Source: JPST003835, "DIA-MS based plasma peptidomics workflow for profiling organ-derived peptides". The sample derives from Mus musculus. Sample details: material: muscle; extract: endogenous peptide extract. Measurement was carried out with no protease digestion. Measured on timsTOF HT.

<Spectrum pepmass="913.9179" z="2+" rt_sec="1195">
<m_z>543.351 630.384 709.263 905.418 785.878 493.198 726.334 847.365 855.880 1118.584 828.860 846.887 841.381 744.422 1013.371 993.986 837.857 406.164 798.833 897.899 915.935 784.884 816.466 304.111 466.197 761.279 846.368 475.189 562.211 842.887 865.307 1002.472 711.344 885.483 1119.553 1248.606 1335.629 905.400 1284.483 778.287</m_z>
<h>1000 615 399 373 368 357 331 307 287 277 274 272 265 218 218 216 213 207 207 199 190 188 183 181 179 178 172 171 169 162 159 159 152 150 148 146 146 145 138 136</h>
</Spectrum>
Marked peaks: 406.16 [b(3)] | 475.19 [b(4)-H2O] | 493.20 [b(4)] | 543.35 [y(5)] | 562.21 [b(5)-H2O] | 630.38 [y(6)] | 709.26 [b(6)] | 711.34 [y(14) 2+] | 744.42 [y(7)] | 778.29 [b(7)-H2O] | 784.88 [y(15) 2+] | 798.83 [b(15) 2+] | 846.37 [b(16)-H2O 2+] | 865.31 [b(8)-H2O] | 905.40 [p-NH3 2+] | 1118.58 [y(11)] | 1284.48 [b(12)]
Top candidate: EEFSSESSEANSPKSIV
Conf.: 99%
Molecular formula: C76H119N19O33
Theoretical neutral mass: 1825.8218 Da
Mass error: -0.3 ppm
Backbone bonds with an ion: 8 of 16
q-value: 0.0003
Protein: Seminal vesicle secretory protein 6 (Svs6, Q64356)
Protein positions: 33-49
Taxon: Mus musculus
Observed mass: 1825.821 Da